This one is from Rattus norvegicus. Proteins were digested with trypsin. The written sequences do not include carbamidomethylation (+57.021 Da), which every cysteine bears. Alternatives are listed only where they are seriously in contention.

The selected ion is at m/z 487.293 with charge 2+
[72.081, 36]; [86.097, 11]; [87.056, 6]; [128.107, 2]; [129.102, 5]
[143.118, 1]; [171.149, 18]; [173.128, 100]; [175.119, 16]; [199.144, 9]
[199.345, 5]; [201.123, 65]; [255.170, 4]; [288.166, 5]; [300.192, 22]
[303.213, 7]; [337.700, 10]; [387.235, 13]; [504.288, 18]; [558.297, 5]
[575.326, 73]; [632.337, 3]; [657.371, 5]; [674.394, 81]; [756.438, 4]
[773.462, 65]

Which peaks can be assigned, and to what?
ion	m/z
y1	175.119
y2	303.213
y4	504.288
y5	575.326
y5²⁺	288.166
y6	674.394
y6²⁺	337.700
y7	773.462
y7²⁺	387.235
b2	201.123
b3	300.192
y5-NH3	558.297
y6-NH3	657.371
y7-NH3	756.438
a2	173.128
internal VV-CO	171.149
internal VV	199.144
V immonium	72.081
L/I immonium	86.097
N immonium	87.056

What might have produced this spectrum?
SIVVASNKR
P(correct): 0.99

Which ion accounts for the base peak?
Identity of m/z 173.128: a2 - the first 2 residues (SI), charge 1+, minus CO.